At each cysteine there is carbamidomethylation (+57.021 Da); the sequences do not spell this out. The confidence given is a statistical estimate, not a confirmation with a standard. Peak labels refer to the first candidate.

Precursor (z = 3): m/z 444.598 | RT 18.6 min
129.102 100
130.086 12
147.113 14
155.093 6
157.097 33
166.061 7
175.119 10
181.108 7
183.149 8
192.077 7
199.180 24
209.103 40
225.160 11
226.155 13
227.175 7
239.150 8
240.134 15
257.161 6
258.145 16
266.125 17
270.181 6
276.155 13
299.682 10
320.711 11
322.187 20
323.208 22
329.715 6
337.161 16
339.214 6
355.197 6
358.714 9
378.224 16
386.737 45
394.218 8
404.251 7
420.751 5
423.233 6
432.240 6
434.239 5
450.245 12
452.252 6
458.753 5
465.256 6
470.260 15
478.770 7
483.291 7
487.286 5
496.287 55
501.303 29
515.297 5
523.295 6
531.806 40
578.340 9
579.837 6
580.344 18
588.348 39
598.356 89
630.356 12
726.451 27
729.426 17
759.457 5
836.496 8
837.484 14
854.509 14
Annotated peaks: {"147.113": "y1+", "276.155": "y2+", "404.251": "y3+", "501.303": "y4+", "598.356": "y5+", "299.682": "y5++", "726.451": "y6+", "854.509": "y7+", "496.287": "y8++", "531.806": "y9++", "588.348": "y10++", "157.097": "b1+", "270.181": "b2+", "130.086": "y1-NH3+", "258.145": "y2-H2O+", "483.291": "y4-H2O+", "580.344": "y5-H2O+", "836.496": "y7-H2O+", "837.484": "y7-NH3+", "487.286": "y8-H2O++", "523.295": "y9-NH3++", "579.837": "y10-NH3++", "323.208": "b3-H2O+", "358.714": "b6-H2O++", "129.102": "a1+", "181.108": "internal AH-CO", "209.103": "internal AH", "226.155": "internal KP", "257.161": "internal QK", "266.125": "internal HQ", "322.187": "internal LAH", "337.161": "internal AHQ", "355.197": "internal PKE", "394.218": "internal HQK", "450.245": "internal LAHQ", "452.252": "internal PPKE", "465.256": "internal AHQK"}
Peptide: [Carbamyl]-LLAHQKPPKEK
Posterior probability: 0.99
Elemental formula: C60H102N18O16
Cleavages seen: 10 of 10
From protein: ATP-dependent 6-phosphofructokinase, liver type (PFKL, P17858)
Residues: 387-397
Protein's organism: Homo sapiens
Neutral mass: 1330.772 Da
Residues whose order the peaks leave open: none

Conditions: Derived from Homo sapiens. Recorded for this sample: clinical group: histologically normal; time: adult; material: natural killer cells; extract: basic reversed-phase peptide fractionation; method: basic reversed-phase fractionation, LTQ Orbitrap Elite; fraction: 28. Proteins were subjected to digestion with trypsin. Method used for fragmentation: HCD.